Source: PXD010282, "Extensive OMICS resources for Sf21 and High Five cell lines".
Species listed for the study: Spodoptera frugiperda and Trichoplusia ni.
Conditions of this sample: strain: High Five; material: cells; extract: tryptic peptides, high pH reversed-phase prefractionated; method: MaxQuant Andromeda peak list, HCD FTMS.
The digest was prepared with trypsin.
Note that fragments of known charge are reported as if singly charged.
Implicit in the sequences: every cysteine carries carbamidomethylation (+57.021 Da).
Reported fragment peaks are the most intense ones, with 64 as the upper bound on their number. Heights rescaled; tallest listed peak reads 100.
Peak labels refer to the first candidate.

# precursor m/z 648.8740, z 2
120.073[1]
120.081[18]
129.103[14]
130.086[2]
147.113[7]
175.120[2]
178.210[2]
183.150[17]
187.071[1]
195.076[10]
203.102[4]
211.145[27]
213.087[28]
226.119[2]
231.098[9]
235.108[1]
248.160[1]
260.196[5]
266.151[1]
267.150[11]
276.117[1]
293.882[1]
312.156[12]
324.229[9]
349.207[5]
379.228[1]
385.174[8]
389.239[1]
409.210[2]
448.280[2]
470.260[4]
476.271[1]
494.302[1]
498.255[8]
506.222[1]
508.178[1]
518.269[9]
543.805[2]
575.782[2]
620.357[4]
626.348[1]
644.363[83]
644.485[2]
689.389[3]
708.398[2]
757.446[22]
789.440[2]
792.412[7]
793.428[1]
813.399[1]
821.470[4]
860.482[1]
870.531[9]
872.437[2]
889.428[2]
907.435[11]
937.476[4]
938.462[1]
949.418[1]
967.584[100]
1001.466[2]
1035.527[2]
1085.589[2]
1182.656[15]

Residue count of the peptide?
The peptide has 12 residues.

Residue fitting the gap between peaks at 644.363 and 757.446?
The spacing comes out at 113.083. That corresponds to leucine or isoleucine (L/I), residue mass 113.084.

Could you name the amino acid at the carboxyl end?
K, lysine.

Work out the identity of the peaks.
y(1) +K (147.113), y(2) +I (260.196), y(3) +E (389.239), y(4) +S (476.271), y(6) +PA (644.363), y(7) +I (757.446), y(7)^2+ (379.228), y(8) +L (870.531), y(9) +P (967.584), b(2) +ET (231.098), b(8) (821.470), y(1)-H2O (129.103), y(1)-NH3 (130.086), y(6)-H2O (626.348), b(2)-H2O (213.087), b(3)-H2O (312.156), b(4)-H2O (409.210), a(2) (203.102), internal PL-CO (183.150), internal PL (211.145), internal PLI (324.229), internal PASE (385.174), internal PASEI (498.255)

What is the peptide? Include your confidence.
  ETVPLIPASEIK, probability 0.99

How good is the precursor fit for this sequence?
Calc. m/z 648.8741, error -0.2 ppm.

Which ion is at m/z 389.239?
The peak at m/z 389.239 is the ion y(3), which here means the last 3 residues (EIK), charge 1+.